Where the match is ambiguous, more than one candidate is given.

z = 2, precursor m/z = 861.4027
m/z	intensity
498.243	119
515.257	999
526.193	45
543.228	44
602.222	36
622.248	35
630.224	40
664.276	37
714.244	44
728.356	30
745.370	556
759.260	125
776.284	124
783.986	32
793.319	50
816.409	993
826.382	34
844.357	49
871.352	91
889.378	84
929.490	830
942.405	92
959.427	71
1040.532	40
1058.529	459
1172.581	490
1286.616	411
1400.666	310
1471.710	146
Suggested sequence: SYANNNELAVMPQDR
How sure: confident, 99%
Also possible: nothing close
Theoretical neutral mass: 1720.7839 Da
Matched intensity: 90%
Backbone bonds with an ion: 9 of 14
Neutral mass: 1720.791 Da
Annotation:
  498.243 y4-17
  515.257 y4
  664.276 b6
  728.356 y6-17
  745.370 y6
  776.284 b7-17
  793.319 b7
  816.409 y7
  889.378 b8-17
  929.490 y8
  959.427 b9-18
  1040.532 y9-18
  1058.529 y9
  1172.581 y10
  1286.616 y11
  1400.666 y12
  1471.710 y13

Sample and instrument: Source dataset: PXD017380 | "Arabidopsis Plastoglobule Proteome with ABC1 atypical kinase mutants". This sample is of Arabidopsis thaliana origin. Recorded for this sample: strain: Col-0; time: 2.5 weeks growth; medium: soil, 16 hour photoperiod. Digestion of the proteins employed trypsin. What were the spectra measured on? Q Exactive.